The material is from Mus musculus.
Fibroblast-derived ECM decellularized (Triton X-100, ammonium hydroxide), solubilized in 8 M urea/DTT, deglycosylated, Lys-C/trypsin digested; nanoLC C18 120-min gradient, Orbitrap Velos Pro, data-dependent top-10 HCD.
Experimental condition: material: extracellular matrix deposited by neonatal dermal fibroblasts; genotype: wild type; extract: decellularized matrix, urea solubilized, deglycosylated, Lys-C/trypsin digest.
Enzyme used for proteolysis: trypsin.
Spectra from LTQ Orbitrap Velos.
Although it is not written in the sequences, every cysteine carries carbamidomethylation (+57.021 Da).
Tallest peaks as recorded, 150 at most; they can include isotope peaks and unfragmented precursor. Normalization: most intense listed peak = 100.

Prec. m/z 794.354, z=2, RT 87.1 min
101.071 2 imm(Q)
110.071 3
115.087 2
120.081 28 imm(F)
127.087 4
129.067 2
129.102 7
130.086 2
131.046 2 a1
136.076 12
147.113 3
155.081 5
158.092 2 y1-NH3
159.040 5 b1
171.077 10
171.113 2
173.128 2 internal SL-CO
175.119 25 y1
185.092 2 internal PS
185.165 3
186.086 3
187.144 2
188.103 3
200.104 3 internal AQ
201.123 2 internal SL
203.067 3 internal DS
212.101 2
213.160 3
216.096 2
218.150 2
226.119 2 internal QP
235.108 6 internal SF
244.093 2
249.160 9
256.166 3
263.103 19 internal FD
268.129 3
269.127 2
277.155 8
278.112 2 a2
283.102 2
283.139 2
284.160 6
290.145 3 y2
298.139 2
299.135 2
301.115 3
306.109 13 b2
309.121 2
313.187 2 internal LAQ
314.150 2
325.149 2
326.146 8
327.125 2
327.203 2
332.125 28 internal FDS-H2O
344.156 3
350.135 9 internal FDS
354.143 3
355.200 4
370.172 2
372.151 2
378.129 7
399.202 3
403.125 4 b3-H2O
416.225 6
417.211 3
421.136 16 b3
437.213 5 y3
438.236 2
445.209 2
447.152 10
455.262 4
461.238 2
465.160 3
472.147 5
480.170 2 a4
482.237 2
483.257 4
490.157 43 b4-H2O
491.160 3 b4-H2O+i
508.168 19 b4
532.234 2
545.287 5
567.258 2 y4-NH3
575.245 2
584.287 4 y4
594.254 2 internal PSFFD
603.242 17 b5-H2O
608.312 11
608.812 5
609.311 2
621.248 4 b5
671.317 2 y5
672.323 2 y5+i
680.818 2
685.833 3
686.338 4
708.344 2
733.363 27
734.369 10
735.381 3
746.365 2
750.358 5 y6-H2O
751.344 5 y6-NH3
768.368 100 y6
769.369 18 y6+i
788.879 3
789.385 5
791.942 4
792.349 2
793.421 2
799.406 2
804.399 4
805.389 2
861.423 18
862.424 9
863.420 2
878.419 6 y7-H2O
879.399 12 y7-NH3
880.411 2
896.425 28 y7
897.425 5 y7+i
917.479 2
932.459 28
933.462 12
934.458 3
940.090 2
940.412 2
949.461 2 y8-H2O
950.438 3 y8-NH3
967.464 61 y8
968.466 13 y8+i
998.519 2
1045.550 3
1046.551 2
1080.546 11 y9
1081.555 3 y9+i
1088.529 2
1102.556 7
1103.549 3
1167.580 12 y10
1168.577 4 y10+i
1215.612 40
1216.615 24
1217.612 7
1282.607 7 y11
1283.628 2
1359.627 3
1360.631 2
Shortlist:
  [Carbamyl]-DFDSLAQPSFFDR, probability 90%
Theoretical neutral mass: 1586.7001 Da; Bond coverage: 12 of 12; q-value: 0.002; Observed mass: 1586.693 Da; Residues the ladder does not order: none